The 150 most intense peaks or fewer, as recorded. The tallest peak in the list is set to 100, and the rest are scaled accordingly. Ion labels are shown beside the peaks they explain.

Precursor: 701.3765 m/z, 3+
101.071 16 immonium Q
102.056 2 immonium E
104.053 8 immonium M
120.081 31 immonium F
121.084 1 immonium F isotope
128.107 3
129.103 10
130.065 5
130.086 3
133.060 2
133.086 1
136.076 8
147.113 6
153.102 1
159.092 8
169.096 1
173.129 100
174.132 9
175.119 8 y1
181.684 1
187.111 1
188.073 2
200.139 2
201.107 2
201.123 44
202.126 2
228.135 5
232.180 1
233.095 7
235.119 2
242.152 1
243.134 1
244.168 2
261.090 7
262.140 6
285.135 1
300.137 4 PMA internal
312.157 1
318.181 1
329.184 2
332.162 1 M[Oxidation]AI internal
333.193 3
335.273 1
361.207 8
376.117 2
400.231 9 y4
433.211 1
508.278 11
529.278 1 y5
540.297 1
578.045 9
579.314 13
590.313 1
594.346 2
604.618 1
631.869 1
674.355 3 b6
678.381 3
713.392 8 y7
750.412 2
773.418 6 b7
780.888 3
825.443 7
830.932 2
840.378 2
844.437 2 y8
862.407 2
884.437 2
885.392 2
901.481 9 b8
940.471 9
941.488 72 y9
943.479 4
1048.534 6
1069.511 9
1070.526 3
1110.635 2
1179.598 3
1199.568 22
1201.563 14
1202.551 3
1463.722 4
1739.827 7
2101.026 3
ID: DKVM[Oxidation]AIVQFLPMALEGPAR
Confidence: 99%
Neutral mass: 2101.108 Da

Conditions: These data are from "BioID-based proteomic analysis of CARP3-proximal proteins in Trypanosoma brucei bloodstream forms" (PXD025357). The origin of the sample is Trypanosoma brucei. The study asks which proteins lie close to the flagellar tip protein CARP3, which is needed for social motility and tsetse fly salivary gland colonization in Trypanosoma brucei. Sample details: material: cells; time: bloodstream form. Protein digestion was performed with trypsin. The measurements were made on Q Exactive. Where isotope peaks gave a fragment's charge, it was converted to its singly charged m/z.